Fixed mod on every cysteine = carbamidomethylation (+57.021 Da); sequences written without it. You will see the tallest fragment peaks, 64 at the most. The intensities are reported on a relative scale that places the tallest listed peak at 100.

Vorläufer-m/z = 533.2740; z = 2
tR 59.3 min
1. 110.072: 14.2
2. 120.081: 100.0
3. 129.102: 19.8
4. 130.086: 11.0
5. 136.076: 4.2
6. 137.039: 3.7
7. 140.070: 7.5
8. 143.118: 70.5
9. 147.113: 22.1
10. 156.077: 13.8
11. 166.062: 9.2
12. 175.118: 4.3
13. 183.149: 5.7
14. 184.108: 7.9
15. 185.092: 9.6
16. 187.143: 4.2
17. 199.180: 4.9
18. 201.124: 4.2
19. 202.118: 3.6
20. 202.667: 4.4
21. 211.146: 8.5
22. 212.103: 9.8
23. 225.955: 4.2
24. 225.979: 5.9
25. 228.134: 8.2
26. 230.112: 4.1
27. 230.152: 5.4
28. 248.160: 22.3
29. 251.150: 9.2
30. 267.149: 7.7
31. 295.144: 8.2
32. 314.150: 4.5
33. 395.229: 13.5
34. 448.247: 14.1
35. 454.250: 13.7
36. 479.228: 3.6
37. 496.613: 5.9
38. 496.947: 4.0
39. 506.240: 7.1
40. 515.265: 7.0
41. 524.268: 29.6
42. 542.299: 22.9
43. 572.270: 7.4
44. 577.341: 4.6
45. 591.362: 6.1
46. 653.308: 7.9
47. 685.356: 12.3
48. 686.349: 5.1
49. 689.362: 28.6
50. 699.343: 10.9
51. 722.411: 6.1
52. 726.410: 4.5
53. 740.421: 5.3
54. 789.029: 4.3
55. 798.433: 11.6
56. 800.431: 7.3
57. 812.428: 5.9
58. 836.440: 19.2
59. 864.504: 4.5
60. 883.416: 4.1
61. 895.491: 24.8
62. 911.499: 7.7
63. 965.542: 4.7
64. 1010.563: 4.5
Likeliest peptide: QTFFFFTK
Estimated probability: 0.99
Not ruled out: nothing close
PTMs: none
Molecular formula: C55H72N10O12
Mass error: +0.3 ppm
Explained intensity: 46%
Bond coverage: 6 of 7
Neutral mass: 1064.533 Da
Matched peaks: imm. F 120.081 | y1-H2O+ 129.102 | y1-NH3+ 130.086 | y1+ 147.113 | a2+ 202.118 | b2-H2O+ 212.103 | b2+ 230.112 | y2-H2O+ 230.152 | y2+ 248.160 | int FF-CO 267.149 | int FF 295.144 | y3+ 395.229 | b4-H2O+ 506.240 | parent-H2O++ 524.268 | y4+ 542.299 | b5-H2O+ 653.308 | y5+ 689.362 | y6+ 836.440

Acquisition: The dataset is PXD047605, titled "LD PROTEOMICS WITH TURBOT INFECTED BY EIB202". The origin of the sample is Scophthalmus maximus. Conditions of this sample: material: liver lipid droplets; time: 48 hours post-injection; treatment: PBS injection (control). Enzymatic digestion was performed using trypsin. The fragmentation method was HCD, and the measurements were made on Q Exactive HF.